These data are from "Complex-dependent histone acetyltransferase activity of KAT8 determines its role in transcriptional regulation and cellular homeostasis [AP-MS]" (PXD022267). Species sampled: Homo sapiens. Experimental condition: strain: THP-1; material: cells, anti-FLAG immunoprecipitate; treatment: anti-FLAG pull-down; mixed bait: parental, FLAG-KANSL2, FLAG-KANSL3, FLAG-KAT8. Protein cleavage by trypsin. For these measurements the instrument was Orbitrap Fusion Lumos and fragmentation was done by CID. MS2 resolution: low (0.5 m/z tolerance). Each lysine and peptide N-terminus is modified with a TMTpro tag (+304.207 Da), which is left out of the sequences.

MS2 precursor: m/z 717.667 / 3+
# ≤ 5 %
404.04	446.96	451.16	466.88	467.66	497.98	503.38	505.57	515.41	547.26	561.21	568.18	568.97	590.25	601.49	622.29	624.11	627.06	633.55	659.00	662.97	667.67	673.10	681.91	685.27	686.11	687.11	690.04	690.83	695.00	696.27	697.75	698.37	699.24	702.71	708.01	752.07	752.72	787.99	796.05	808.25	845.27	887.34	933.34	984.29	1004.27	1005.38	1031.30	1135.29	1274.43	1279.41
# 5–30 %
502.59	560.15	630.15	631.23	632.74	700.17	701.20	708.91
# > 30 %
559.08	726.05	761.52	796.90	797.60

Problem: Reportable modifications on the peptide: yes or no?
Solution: None to report.

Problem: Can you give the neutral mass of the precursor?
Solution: Multiplying (m/z − 1.00728) by 3 gives a neutral mass of 2149.979 Da.

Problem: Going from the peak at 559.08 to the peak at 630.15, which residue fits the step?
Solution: The observed gap, 71.07, agrees with the residue mass of alanine (A), 71.04.

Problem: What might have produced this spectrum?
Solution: LEAEGEAMEDAAAPGDDR
Posterior probability: 0.99
Alternatives: none

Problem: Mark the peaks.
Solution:
547.26 b2
559.08 y5
560.15 y5 iso1
590.25 a3
630.15 y6
631.23 y6 iso1
632.74 b9²⁺
702.71 y14²⁺
726.05 b11²⁺
761.52 b12²⁺
796.90 b13²⁺
845.27 b14²⁺
933.34 b6
1004.27 b7
1005.38 b7 iso1